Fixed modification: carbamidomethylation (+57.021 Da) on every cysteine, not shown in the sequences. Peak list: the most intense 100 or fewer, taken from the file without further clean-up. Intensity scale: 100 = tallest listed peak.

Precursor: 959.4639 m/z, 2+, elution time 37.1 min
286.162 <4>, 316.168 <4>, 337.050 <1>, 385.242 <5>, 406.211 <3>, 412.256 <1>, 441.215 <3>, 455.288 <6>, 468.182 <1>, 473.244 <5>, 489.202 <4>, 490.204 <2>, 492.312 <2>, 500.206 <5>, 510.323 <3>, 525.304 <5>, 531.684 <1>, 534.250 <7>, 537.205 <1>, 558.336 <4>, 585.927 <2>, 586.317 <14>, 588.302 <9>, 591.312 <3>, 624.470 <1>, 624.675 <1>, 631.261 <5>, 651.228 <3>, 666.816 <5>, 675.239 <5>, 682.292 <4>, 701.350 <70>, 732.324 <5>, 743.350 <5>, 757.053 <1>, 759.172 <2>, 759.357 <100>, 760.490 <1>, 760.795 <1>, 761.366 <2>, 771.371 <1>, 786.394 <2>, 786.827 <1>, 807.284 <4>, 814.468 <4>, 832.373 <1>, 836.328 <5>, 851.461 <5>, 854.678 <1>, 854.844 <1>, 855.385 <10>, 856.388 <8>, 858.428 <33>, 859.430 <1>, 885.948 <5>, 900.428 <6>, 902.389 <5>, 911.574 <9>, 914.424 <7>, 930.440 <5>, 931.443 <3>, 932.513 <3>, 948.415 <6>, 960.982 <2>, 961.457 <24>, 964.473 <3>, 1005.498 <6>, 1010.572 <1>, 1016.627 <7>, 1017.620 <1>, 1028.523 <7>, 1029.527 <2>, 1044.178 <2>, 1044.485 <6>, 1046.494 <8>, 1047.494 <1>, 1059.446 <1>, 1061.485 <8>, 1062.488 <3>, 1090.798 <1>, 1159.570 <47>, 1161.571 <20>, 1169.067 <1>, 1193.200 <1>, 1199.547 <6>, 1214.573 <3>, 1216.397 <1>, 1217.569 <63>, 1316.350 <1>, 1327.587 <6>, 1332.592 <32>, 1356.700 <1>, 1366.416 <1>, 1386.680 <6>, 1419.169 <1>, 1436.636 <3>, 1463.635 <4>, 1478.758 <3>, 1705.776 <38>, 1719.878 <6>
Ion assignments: y(4)+ (534.250); y(7)+ +PGA (759.357); y(8)+ +V (858.428); y(9)+ +F (1005.498); y(11)+ +PD (1217.569); y(12)+ +D (1332.592); y(12)++ (666.816); y(13)+ +M (1463.635); y(13)++ (732.324); y(15)+ +LE (1705.776); b(4)+ (455.288); b(5)+ +M (586.317); b(6)+ +D (701.350); b(10)+ (1159.570); y(11)-H2O+ (1199.547); int. VLEM (473.244); int. LEMD (489.202); int. LEMD iso1 (490.204); y(8)+ iso1 (859.430)
Peptide: LVLEMDPDFVPGAEETR
Reliability: 0.99
Close rivals: none found
Molecular formula: C84H132N20O29S
Explained intensity: 60%
Backbone bonds with an ion: 8 of 16
From protein: MGS-like domain-containing protein (PDIGIT_LOCUS3977, A0A9W4U7X1)
Position in protein: 363-379
Taxon: Periconia digitata
Precursor neutral mass: 1916.913 Da
Peptide ends: one end was not made by the enzyme
Order taken from the database: L1-V2, L3-E4, P7-D8, P11-A13, E14-R17

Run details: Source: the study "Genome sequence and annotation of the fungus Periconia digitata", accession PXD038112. Taxonomy: Periconia digitata. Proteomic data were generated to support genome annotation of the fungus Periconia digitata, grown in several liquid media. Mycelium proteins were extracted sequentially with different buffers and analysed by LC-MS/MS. The sample: strain: Y3 (CNCM I-4278); material: mycelium. enzyme=trypsin. The measurements were made on timsTOF Pro.